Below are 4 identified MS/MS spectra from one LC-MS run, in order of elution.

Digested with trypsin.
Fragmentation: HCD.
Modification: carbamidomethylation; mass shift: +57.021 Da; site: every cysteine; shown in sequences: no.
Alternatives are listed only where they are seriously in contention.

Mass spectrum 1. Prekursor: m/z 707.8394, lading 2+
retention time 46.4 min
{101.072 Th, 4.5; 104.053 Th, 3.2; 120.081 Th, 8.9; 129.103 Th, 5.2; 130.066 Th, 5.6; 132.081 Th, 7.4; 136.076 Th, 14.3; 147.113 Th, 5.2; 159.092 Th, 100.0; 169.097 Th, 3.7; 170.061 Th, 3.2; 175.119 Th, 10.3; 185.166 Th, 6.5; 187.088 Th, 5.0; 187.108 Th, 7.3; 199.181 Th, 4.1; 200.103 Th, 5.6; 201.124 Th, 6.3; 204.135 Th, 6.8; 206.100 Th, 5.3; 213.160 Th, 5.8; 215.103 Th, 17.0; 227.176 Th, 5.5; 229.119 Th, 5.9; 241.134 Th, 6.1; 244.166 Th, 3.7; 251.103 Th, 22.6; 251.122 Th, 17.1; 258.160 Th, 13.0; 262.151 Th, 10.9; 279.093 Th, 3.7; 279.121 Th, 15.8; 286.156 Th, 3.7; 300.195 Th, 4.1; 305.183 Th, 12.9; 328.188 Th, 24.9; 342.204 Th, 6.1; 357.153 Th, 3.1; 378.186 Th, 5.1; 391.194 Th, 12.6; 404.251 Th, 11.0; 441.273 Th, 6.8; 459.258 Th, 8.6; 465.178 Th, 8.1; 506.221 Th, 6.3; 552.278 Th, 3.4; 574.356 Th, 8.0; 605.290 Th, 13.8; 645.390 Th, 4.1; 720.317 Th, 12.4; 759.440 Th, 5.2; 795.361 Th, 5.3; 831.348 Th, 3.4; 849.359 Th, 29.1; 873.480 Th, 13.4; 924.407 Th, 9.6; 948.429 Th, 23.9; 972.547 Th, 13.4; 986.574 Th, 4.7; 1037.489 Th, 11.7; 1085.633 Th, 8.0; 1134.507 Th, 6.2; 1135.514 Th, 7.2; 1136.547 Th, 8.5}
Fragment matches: Imm-Q (101.072), Imm-M (104.053), Imm-F (120.081), Imm-Y (136.076), y1 (175.119), a2 (251.122), b3 (378.186), y6 (795.361), y7 (924.407), y8 (1037.489), y9 (1136.547)
Call: MFVLEQEEYAR, probability 85%
Precursor error: +3.1 ppm
Specificity: one end was not made by the enzyme
Residues whose order the peaks leave open: M1-F2, Q6-A10

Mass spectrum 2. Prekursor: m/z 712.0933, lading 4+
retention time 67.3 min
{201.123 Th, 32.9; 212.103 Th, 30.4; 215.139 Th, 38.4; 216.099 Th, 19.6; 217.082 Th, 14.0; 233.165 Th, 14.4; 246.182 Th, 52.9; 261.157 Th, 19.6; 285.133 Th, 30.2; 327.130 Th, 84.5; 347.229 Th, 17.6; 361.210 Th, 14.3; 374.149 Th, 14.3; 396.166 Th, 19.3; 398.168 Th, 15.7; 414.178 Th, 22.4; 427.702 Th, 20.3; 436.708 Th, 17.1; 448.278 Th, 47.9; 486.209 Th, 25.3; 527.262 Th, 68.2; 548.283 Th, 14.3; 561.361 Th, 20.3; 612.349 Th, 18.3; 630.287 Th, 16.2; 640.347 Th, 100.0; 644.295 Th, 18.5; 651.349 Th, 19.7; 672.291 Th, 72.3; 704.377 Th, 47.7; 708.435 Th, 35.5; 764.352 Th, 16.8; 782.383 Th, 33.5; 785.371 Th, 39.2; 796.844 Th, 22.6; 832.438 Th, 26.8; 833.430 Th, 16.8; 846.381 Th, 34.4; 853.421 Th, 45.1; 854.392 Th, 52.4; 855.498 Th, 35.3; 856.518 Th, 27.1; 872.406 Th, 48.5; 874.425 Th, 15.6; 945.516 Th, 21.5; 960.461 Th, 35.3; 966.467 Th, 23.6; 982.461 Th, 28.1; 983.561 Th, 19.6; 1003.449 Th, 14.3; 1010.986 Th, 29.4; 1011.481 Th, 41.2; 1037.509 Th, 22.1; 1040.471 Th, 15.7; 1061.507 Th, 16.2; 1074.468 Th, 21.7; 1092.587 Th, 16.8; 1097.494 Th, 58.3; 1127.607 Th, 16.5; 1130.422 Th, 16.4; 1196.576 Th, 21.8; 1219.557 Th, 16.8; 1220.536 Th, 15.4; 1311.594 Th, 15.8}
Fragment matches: y2 (246.182), y3 (347.229), b8-H2O++ (427.702), b8++ (436.708), y4 (448.278), b5 (486.209), y5 (561.361), b12++ (630.287), a6 (644.295), b6 (672.291), y6 (708.435), b7 (785.371), b8-H2O (854.392), y7 (855.498), b8 (872.406), y8 (983.561), b9 (1003.449), y10 (1127.607)
Call: HYGAGWLSMANAGADTNGSQFFITTVK with an M+1 precursor, probability 90%; alternatively HYGAGWLSMANAGADTN[+0.9840]GSQFFITTVK, probability 5%
Deamidation and a 13C precursor both add about 1 Da.
Residues whose order the peaks leave open: H1-G5, A10-A12, G13-N17, G18-S19, V26-K27

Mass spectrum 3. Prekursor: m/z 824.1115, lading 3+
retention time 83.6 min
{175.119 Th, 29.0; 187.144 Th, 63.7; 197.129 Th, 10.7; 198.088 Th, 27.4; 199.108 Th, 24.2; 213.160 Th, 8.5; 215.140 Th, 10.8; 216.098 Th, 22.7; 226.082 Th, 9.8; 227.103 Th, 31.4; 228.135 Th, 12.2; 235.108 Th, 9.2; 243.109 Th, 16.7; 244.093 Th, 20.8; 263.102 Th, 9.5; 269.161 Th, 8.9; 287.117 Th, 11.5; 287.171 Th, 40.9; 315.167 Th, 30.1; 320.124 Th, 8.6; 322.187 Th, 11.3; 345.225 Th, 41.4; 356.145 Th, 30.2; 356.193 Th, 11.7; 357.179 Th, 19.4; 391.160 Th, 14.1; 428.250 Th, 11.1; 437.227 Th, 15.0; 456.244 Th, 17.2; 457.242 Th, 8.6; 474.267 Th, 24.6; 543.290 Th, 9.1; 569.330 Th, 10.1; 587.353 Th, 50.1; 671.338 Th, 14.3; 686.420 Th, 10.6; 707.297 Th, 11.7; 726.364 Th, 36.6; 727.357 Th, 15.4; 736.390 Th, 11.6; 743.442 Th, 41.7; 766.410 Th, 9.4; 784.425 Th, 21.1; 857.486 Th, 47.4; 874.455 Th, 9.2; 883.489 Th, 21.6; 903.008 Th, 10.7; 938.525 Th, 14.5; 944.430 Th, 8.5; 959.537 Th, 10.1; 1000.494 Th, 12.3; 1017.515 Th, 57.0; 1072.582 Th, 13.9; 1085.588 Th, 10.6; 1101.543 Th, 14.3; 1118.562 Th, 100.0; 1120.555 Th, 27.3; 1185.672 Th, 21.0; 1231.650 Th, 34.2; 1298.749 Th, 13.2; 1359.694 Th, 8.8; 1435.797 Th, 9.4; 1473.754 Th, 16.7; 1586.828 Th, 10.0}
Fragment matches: y1 (175.119), LT-CO internal (187.144), LT-H2O internal (197.129), b3-H2O (198.088), VI internal (213.160), LT internal (215.140), b3 (216.098), LN internal (228.135), NQ internal (243.109), DAG internal (244.093), a4 (287.171), b4 (315.167), y3 (345.225), LNQ internal (356.193), IDAG internal (357.179), b5 (428.250), y4-NH3 (457.242), y4 (474.267), y5 (587.353), b8 (671.338), y6 (686.420), y7 (743.442), b9-H2O (766.410), b9 (784.425), y8 (857.486), b10 (883.489), y9-NH3 (1000.494), y9 (1017.515), y10-NH3 (1101.543), y10 (1118.562), y11 (1231.650), y13 (1473.754), y14 (1586.828)
Call: ASGVIDAGLVLNQLTCNGVLEGIR with an M+1 precursor, probability 99%
Residues whose order the peaks leave open: A1-G3, D6-G8, N12-Q13, G22-I23

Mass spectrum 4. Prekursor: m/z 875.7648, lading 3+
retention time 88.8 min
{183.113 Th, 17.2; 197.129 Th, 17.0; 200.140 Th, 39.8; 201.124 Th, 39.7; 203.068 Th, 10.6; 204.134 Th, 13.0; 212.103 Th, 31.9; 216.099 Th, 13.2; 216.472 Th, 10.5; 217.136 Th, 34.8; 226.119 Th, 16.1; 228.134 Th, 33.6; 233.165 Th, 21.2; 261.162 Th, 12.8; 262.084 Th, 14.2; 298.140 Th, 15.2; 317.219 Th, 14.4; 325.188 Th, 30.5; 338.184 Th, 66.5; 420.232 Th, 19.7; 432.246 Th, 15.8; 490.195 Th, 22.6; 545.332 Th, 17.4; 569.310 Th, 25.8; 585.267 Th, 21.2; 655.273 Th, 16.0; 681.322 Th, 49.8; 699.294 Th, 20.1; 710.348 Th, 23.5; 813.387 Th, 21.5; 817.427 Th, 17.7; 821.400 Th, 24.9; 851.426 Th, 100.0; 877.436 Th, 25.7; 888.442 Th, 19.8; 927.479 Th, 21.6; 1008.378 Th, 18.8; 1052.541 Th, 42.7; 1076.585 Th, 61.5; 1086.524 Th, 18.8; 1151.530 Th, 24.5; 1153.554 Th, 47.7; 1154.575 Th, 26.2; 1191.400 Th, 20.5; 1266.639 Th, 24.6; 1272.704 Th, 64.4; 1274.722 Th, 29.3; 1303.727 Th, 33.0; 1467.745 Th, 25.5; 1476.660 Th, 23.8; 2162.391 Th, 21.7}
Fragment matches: y2 (204.134), b2 (262.084), y3 (317.219), y4 (432.246), b4 (490.195), y5 (545.332), y10 (1076.585), y12 (1303.727)
Call: CTEVECEVNSLNLGDVFILDLGK with an M+1 precursor, probability 85%
Residues whose order the peaks leave open: C1-T2, E3-V4, E5-L11, N12-L13, G14-I18, G22-K23